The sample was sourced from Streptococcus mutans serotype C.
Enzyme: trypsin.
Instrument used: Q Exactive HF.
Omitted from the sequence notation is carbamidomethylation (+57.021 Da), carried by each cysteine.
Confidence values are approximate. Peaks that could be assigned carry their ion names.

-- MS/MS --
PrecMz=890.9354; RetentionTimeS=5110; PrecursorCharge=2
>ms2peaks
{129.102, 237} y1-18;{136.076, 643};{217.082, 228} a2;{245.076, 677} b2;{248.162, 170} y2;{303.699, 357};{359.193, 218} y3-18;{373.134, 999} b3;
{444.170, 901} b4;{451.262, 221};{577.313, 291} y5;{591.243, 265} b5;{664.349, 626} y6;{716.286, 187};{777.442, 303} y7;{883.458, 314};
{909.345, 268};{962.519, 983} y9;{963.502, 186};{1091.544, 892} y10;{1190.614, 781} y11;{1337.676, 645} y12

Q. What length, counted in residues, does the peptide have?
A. The peptide has 16 residues.

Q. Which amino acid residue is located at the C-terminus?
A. The residue is lysine (K).

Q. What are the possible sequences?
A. DEQAFVEGQISSIETK (0.99)

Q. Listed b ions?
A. b2, b3, b4 and b5.